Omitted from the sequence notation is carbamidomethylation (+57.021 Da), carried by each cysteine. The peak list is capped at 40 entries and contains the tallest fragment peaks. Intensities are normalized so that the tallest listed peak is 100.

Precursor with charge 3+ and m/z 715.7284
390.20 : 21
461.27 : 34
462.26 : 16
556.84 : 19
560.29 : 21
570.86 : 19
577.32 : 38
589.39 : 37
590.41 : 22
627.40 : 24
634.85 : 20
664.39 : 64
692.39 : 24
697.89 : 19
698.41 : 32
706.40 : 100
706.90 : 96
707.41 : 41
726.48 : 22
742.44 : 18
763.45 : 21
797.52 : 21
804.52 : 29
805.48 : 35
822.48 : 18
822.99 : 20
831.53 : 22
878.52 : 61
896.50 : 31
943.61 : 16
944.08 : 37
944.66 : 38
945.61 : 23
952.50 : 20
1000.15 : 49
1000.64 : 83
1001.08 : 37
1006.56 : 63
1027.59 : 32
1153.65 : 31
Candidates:
* AEILDAIAGM(+15.99)TVLELSELIK, probability 90%
Chemical formula: C95H165N21O32S
Calculated mass: 2144.1650 Da
Intensity explained: 18%
Cleavages seen: 8 of 19
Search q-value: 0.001
Protein match: Large ribosomal subunit protein bL12 (rplL, A0A1E7YXN8)
Species: Acidithiobacillus caldus
Residues the ladder does not order: A1-I7, G9-V12, E14-L15, E17-L18
Peaks accounted for: 589.39 is y5 | 831.53 is y7 | 944.66 is y8 | 726.48 is b7 | 797.52 is b8 | 822.48 is b16^2 | 943.61 is b18^2 | 1000.15 is b19^2 | 945.61 is y8 isotope

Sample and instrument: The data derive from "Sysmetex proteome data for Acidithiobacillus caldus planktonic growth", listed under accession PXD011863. Species: Acidithiobacillus caldus. The sample: material: planktonic cells. Digestion was done with trypsin. What were the spectra measured on? LTQ Orbitrap Elite. The fragment scans are low resolution (about ±0.5 m/z).